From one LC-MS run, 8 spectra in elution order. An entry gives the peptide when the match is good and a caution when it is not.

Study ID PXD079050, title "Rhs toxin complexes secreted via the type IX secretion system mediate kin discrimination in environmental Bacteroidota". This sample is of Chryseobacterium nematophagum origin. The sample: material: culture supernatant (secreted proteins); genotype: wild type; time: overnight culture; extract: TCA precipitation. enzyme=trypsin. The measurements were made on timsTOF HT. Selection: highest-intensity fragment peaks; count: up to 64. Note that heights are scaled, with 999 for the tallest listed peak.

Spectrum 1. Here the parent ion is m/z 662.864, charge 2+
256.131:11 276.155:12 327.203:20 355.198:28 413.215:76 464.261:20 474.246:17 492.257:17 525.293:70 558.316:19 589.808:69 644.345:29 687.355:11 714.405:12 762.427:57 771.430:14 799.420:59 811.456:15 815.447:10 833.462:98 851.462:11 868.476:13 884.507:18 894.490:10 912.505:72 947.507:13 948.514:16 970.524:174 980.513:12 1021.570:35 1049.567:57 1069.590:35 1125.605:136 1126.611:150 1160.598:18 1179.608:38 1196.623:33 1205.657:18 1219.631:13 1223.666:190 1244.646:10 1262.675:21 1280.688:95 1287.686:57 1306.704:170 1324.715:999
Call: TPGVHAVHIHEK
Conf.: near certain
Fragment matches:
ion	m/z
p+	1324.715
y11+	1223.666
y8+	970.524
y10+	1126.611
y7+	833.462
y3+	413.215
b9+	912.505
b11++	589.808
b8+	799.420
y6+	762.427
b10+	1049.567
a10+	1021.570
y9+	1069.590
b4+	355.198
a4+	327.203
a5+	464.261
b11-H2O+	1160.598
a9+	884.507
y11-H2O+	1205.657
b5-H2O+	474.246
b5+	492.257
a8+	771.430
y2+	276.155
b3+	256.131
y7-H2O+	815.447
b9-H2O+	894.490

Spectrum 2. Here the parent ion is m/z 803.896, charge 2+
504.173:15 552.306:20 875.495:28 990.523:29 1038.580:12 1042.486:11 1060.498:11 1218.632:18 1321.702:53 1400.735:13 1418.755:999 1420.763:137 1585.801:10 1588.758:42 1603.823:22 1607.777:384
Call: N[Ammonia-loss]GSFDIDDRISLGSK
Conf.: long shot
Fragment matches:
ion	m/z
y9+	990.523
y8+	875.495
y10++	552.306
y11+	1218.632
b5+	504.173

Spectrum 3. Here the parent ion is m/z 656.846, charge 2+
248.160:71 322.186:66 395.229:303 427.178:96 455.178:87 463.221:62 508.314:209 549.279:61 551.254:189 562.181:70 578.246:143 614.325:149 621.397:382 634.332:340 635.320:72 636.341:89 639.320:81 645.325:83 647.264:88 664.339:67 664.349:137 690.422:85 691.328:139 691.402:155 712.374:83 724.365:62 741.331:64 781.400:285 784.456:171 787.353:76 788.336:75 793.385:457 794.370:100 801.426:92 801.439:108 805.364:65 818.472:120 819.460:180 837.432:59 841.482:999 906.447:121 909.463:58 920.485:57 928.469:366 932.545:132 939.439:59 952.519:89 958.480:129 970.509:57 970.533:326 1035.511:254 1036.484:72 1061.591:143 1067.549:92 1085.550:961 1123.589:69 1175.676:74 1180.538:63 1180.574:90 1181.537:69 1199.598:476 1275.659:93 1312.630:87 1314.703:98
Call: LNN[Deamidated]EGYLIFTK
Conf.: very likely
Also possible: LN[Deamidated]NEGYLIFTK [long shot]
The fragments leave the site open.
Fragment matches, taking the likeliest candidate:
ion	m/z
y7+	841.482
y9+	1085.550
y10+	1199.598
y5+	621.397
y8+	970.533
y3+	395.229
y4+	508.314
y6+	784.456
y9-H2O+	1067.549
y8-H2O+	952.519
b4-NH3+	455.178
b7-H2O+	787.353
b7-NH3+	788.336
y2+	248.160
b7+	805.364
int EGYL	463.221

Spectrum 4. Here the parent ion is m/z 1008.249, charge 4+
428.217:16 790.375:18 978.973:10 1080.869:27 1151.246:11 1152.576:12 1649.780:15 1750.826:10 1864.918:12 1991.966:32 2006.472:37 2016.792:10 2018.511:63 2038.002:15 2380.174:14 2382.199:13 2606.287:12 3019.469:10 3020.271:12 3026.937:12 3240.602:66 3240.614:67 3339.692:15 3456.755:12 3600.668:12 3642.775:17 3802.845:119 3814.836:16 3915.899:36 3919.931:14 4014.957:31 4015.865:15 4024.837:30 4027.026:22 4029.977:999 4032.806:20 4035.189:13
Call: INYDANVPTDHLAGPAFQIQITPPSTNKEGNAWTYGK via the M+1 peak
Conf.: long shot
Also possible: INYDANVPTDHLAGPAFQIQ[Deamidated]ITPPSTNKEGNAWTYGK [long shot]; INYDANVPTDHLAGPAFQIQITPPSTNKEGN[Deamidated]AWTYGK [long shot]; INYDANVPTDHLAGPAFQIQITPPSTN[Deamidated]KEGNAWTYGK [long shot]
Fragment matches, taking the likeliest candidate:
ion	m/z
y18+	1991.966
b7+	790.375
b16+	1649.780
b19+	2038.002
b22+	2380.174
y16+	1750.826

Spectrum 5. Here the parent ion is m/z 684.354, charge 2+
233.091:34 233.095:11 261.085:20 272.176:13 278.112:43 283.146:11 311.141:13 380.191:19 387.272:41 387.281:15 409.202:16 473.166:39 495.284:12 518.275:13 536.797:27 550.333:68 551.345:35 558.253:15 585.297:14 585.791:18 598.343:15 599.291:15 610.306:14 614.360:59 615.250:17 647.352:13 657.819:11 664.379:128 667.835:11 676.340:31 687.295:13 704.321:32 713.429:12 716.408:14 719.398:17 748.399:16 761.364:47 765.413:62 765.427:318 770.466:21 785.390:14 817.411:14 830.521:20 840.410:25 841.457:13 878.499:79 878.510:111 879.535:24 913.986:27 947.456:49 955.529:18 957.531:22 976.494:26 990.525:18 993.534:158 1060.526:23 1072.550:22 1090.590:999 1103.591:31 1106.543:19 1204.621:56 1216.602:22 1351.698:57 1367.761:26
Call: YNPDITNYIVR
Conf.: near certain
Fragment matches:
ion	m/z
y9+	1090.590
y6+	765.427
y8+	993.534
y5+	664.379
y7+	878.510
y4+	550.333
y10+	1204.621
b2+	278.112
y3+	387.272
b4-NH3+	473.166
b6+	704.321
y9-H2O++	536.797
y8-NH3+	976.494
b2-NH3+	261.085
y6-NH3+	748.399
b6-NH3+	687.295
y5-NH3+	647.352

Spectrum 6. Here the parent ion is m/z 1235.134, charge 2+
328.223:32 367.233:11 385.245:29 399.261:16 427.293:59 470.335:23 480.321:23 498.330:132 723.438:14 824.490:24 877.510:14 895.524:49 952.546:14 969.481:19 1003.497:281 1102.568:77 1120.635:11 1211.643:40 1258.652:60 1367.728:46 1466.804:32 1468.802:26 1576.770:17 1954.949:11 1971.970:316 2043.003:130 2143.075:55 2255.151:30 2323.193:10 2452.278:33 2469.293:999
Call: TLIVTSPEGVGYQ[Deamidated]YVSDQALSIK
Conf.: long shot
Also possible: TLIVTSPEGVGYQYVSDQ[Deamidated]ALSIK [long shot]
The fragments leave the site open.
Fragment matches, taking the likeliest candidate:
ion	m/z
p+	2469.293
y19+	2043.003
b4+	427.293
b3+	328.223
y21+	2255.151
b22+	2323.193

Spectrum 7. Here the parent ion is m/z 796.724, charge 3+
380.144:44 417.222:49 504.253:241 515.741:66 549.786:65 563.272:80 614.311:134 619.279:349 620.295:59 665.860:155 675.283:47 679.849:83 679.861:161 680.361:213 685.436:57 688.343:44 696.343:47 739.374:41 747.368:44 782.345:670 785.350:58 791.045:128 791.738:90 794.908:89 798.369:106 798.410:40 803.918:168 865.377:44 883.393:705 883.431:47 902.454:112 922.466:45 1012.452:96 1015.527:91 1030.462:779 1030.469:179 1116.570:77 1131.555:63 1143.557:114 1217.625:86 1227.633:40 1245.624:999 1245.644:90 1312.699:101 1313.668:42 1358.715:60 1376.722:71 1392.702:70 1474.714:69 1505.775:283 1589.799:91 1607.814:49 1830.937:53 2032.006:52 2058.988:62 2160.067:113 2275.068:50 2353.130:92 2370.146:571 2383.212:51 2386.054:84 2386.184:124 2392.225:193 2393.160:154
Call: LN[Deamidated]TDTEKVITEIFTYDSQNR
Conf.: very likely
Fragment matches:
ion	m/z
b11+	1245.624
y8+	1030.462
y7+	883.393
y6+	782.345
y5+	619.279
b13+	1505.775
y4+	504.253
b12++ iso1	680.361
b14++	803.918
b12++	679.861
b11-H2O++	614.311
p-NH3+++	791.045
y9+	1143.557
y18+	2160.067
b8+	902.454
y8-H2O+	1012.452
b14-NH3+	1589.799
b9+	1015.527
b14-H2O++	794.908
a11+	1217.625
y9-H2O++	563.272
b10+	1116.570
y8++	515.741
b10-H2O++	549.786
y17+	2058.988
b12+	1358.715
y19+	2275.068
y3+	417.222
b6+	675.283
int TYD	380.144
y7-H2O+	865.377
b11-H2O+	1227.633

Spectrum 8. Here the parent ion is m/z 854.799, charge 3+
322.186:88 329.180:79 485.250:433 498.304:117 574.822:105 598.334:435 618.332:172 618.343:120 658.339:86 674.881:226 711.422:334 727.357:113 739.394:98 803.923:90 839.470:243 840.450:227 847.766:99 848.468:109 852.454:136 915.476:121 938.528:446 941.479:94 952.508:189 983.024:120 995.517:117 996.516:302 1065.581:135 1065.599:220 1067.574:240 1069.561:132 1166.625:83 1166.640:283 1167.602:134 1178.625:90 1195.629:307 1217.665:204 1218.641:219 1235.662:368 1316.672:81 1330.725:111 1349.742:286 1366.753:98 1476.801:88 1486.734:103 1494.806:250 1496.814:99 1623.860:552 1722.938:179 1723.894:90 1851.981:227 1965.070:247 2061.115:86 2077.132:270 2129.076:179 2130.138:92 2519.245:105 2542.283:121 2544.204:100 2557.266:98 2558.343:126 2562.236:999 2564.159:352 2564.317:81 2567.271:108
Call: KALNAPIDELTSLQEVQILYFR via the M+1 peak
Conf.: very likely
Fragment matches:
ion	m/z
b15+	1623.860
y7+	938.528
y4+	598.334
y3+	485.250
b12-H2O+	1235.662
y5+	711.422
y9+	1195.629
b13-NH3+	1349.742
b11+	1166.640
b19+	2077.132
b14+	1494.806
y6+	839.470
y8+	1067.574
b13-H2O++	674.881
b10+	1065.599
b9+	952.508
b16+	1722.938
b12-H2O++	618.332
b5+	498.304
p-H2O+++	848.468
b11-H2O++	574.822
y12+	1496.814
b13+	1366.753
b14-NH3++	739.394
y9-NH3+	1178.625
b15-NH3++	803.923
y2+	322.186
b14-H2O+	1476.801
int SLQ	329.180